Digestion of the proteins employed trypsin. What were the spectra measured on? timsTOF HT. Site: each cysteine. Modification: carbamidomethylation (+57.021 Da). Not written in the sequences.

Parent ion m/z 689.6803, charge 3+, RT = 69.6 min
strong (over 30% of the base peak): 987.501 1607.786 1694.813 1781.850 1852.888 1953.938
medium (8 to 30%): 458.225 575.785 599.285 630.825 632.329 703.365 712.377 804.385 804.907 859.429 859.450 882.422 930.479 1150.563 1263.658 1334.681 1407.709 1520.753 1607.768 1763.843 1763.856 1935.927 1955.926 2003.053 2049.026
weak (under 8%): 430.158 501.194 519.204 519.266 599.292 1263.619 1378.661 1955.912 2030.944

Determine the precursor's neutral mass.
Subtract 1.00728 from the m/z and multiply the result by 3: 2066.019 Da.

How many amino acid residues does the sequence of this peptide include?
Number of residues: 20.

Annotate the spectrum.
| m/z | ion |
|---|---|
| 575.785 | y10++ |
| 599.292 | y5+ |
| 632.329 | y11++ |
| 703.365 | y13++ |
| 712.377 | y6+ |
| 804.385 | b9+ |
| 859.450 | y7+ |
| 882.422 | y17-H2O++ |
| 930.479 | y8+ |
| 987.501 | y9+ |
| 1150.563 | y10+ |
| 1263.658 | y11+ |
| 1334.681 | y12+ |
| 1520.753 | y14+ |
| 1607.786 | y15+ |
| 1694.813 | y16+ |
| 1763.843 | y17-H2O+ |
| 1781.850 | y17+ |
| 1852.888 | y18+ |
| 1935.927 | y19-H2O+ |
| 1953.938 | y19+ |

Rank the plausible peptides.
LTASSSDAALYGAFLHESAR
Estimated confidence: 0.99

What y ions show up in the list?
y5, y6, y7, y8, y9, y10, y11, y12, y13, y14, y15, y16, y17, y18 and y19.

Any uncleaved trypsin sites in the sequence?
Count: 0.

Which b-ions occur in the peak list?
b9.